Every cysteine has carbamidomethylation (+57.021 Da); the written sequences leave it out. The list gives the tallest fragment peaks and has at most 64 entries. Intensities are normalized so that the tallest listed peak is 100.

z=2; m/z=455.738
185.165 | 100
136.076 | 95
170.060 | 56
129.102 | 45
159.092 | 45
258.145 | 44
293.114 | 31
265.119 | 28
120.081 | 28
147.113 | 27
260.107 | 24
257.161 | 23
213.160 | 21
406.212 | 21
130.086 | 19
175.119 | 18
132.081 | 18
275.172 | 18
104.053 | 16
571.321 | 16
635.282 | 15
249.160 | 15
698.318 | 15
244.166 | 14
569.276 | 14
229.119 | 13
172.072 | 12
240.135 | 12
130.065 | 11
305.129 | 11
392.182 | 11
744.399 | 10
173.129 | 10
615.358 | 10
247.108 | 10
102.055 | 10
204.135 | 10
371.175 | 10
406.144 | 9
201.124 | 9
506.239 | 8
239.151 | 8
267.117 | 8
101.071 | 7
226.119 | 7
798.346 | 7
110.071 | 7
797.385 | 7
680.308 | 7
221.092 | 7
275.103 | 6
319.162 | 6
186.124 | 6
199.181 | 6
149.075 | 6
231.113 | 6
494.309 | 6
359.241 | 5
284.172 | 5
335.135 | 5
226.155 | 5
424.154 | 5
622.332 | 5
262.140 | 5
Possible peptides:
#1 LVEYMQK [almost certain]
Mods: none
Molecular formula: C41H67N9O12S
Theoretical neutral mass: 909.4630 Da
Cleavages seen: 6 of 6
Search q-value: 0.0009
Species: Fusobacterium nucleatum
Neutral mass: 909.461 Da
Order taken from the database: none
Peak annotations: 101.071 -> immonium Q, 102.055 -> immonium E, 104.053 -> immonium M, 129.102 -> y1-H2O+, 130.086 -> y1-NH3+, 136.076 -> immonium Y, 147.113 -> y1+, 185.165 -> a2+, 213.160 -> b2+, 257.161 -> y2-H2O+, 258.145 -> y2-NH3+, 275.172 -> y2+, 392.182 -> VEY internal, 406.144 -> EYM-H2O internal, 406.212 -> y3+, 424.154 -> EYM internal, 569.276 -> y4+, 680.308 -> y5-H2O+, 698.318 -> y5+, 797.385 -> y6+

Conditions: In terms of species, the sample is from Fusobacterium nucleatum subsp. nucleatum ATCC 23726. Sample conditions: strain: ATCC 23726; material: cells; genome: NZ_CP028109.1. Protease used: trypsin. The fragmentation method was HCD, and the measurements were made on Orbitrap Fusion.